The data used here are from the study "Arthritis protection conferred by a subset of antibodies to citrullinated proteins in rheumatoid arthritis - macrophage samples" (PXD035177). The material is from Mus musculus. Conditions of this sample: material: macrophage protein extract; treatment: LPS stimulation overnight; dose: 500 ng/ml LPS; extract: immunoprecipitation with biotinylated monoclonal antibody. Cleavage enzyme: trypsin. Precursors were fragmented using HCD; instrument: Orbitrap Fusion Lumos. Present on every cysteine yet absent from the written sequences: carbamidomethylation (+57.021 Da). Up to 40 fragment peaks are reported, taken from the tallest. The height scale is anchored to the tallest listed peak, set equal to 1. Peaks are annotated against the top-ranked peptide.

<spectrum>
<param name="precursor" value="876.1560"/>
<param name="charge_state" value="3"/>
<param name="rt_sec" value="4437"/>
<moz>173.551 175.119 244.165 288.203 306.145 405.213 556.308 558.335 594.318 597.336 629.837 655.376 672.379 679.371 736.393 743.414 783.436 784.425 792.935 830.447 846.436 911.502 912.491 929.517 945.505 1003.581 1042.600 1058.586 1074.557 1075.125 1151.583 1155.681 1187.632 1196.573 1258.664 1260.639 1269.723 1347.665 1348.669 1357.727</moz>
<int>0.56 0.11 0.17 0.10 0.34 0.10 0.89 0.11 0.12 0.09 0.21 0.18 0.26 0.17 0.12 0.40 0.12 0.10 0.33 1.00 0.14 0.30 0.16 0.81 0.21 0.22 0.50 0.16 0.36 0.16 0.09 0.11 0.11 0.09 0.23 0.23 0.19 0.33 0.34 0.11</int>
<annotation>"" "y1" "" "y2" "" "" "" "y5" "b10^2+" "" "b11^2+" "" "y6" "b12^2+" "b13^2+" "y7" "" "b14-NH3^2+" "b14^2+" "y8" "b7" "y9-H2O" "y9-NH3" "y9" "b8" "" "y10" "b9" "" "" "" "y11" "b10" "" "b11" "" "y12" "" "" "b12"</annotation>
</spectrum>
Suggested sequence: KNEVFLDVIEAVNLLVSANGNVLR
Est. probability: 0.99
Modified residues: none; Molecular formula: C117H196N32O36; Intensity explained: 59%; Bonds covered: 15 of 23; Protein's organism: Mus musculus; Precursor neutral mass: 2625.446 Da; Order not shown by the fragments: K1-D7, G20-V22